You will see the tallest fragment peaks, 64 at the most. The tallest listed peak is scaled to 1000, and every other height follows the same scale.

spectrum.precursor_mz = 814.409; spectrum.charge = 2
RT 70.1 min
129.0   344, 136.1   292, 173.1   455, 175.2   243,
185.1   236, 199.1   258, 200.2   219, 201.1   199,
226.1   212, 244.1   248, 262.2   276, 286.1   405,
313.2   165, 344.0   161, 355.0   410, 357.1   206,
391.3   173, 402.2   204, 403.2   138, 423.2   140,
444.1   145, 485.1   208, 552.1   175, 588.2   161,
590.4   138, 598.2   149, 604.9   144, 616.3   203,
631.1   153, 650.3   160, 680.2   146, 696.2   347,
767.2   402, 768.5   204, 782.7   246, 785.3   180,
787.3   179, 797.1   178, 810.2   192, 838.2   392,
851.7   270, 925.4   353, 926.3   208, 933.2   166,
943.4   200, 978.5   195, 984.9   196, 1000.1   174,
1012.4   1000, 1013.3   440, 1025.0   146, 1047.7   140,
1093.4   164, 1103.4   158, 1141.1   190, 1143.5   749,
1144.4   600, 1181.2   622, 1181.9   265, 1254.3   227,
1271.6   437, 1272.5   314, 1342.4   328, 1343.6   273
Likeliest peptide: TALAQMSSAASYLASR, probability 99%
Modified residues: none | Molecular formula: C68H114N20O24S | Explained intensity: 51% | Bond coverage: 11 of 15 | Measured neutral mass: 1626.803 Da
Assignments: {"1012.4": "y(10)", "1143.5": "y(11)", "1144.4": "y(11) iso1", "173.1": "b(2)", "1013.3": "y(10) iso1", "1271.6": "y(12)", "286.1": "b(3)", "767.2": "y(7)", "838.2": "y(8)", "925.4": "y(9)", "696.2": "y(6)", "1342.4": "y(13)", "1272.5": "y(12) iso1", "136.1": "immonium Y", "262.2": "y(2)", "1343.6": "y(13) iso1", "244.1": "y(2)-H2O", "175.2": "y(1)", "485.1": "b(5)", "926.3": "y(9) iso1", "357.1": "b(4)", "616.3": "b(6)", "588.2": "a(6)", "598.2": "b(6)-H2O"}

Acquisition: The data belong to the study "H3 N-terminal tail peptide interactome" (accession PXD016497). Biological source: Xenopus laevis. The sample was digested using trypsin. Instrument and fragmentation method: Orbitrap Fusion, HCD. Fragment masses are of low resolution, good to about 0.5 m/z.